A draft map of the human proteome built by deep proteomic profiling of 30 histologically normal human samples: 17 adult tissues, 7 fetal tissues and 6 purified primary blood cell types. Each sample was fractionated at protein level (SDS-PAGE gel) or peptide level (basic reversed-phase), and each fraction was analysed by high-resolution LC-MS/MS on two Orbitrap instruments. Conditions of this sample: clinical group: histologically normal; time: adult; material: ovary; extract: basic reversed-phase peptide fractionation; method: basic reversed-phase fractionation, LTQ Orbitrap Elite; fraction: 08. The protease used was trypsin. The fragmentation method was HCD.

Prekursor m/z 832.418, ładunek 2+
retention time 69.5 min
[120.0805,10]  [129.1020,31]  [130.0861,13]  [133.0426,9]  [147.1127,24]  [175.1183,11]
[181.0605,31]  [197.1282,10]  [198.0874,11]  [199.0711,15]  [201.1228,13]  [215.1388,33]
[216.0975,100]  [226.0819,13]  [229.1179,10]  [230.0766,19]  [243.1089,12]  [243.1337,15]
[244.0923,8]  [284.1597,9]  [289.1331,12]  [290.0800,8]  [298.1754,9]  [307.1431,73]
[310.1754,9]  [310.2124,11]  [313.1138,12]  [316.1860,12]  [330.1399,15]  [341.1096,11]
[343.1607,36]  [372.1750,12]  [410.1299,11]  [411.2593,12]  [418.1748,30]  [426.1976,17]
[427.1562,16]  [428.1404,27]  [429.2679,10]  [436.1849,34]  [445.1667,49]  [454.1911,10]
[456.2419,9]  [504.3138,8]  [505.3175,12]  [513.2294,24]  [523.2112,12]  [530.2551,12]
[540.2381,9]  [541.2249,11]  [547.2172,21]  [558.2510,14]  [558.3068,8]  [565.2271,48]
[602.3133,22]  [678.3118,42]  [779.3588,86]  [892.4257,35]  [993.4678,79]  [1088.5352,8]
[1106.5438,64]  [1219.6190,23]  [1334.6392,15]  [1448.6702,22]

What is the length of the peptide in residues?
14 amino acid residues.

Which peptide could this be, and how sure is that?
{"SQNDLLTITLEEC[Carbamidomethyl]K": "99%"}

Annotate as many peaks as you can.
y(1): 147.11
y(2): 307.14
y(3): 436.18
y(4): 565.23
y(5): 678.31
y(6): 779.36
b(2): 216.10
b(3): 330.14
b(4): 445.17
b(5): 558.25
y(1)-H2O: 129.10
y(1)-NH3: 130.09
y(2)-H2O: 289.13
y(3)-H2O: 418.17
y(4)-H2O: 547.22
b(2)-H2O: 198.09
b(2)-NH3: 199.07
b(3)-NH3: 313.11
b(4)-H2O: 427.16
b(4)-NH3: 428.14
b(5)-H2O: 540.24
b(5)-NH3: 541.22
a(5): 530.26
int. LT-H2O: 197.13
int. DL-CO: 201.12
int. LT: 215.14
int. DL: 229.12
int. ND: 230.08
int. QN: 243.11
int. LE: 243.13
int. EC[Carbamidomethyl]: 290.08
int. TIT-H2O: 298.18
int. TIT: 316.19
int. NDL: 343.16
int. LEE: 372.18
int. LTIT: 429.27
int. NDLL: 456.24
immonium C(cam): 133.04

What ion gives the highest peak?
For m/z 216.0975, the assignment is b(2): the first 2 residues (SQ), charge 1+.

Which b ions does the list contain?
b2, b3, b4 and b5.

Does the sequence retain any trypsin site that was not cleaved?
Missed cleavages: none.

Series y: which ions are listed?
y1, y2, y3, y4, y5 and y6.